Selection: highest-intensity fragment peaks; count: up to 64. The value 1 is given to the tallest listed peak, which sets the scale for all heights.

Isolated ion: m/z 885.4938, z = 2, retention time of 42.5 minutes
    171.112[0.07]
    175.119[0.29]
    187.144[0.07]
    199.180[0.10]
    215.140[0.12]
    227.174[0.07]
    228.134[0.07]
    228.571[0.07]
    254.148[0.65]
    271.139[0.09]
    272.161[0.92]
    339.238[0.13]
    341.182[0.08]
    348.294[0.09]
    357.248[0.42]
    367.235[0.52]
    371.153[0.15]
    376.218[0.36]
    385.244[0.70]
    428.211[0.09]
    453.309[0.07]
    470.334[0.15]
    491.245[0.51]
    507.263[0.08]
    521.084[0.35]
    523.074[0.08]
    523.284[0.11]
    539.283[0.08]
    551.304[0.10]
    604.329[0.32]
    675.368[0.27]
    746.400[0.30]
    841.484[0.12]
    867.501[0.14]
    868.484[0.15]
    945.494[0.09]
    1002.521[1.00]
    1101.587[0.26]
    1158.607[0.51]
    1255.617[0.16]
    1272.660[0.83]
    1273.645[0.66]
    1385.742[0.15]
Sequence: IGTLINGVGAQAALDTQK (near certain, 99%)
Calculated mass: 1768.9683 Da | Precursor error: +2.7 ppm | Intensity explained: 75% | Organism: Caulobacter vibrioides | Precursor neutral mass: 1768.973 Da | Residues whose order the peaks leave open: I1-G2, A10-Q11, T16-K18
Annotated peaks: y10+ at 1002.52; b3+ at 272.16; y13+ at 1272.66; b4+ at 385.24; b3-H2O+ at 254.15; b4-H2O+ at 367.24; y12+ at 1158.61; y4+ at 491.25; a4+ at 357.25; y3+ at 376.22; y5+ at 604.33; y7+ at 746.40; y6+ at 675.37; y11+ at 1101.59; y13-NH3+ at 1255.62; y14+ at 1385.74; int(TL) at 215.14; int(LI-CO) at 199.18; y11++ at 551.30; int(NGV) at 271.14; y9+ at 945.49; int(IN) at 228.13; int(TL-CO) at 187.14; b2+ at 171.11; int(LI) at 227.17

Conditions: The biological source of the sample is Caulobacter vibrioides. Sample conditions: strain: NA1000 derivative; material: cells; extract: anti-FLAG co-immunoprecipitation after formaldehyde crosslinking. Proteins were subjected to digestion with trypsin. The peptide ions were fragmented by HCD; the mass spectrometer was Q Exactive Plus.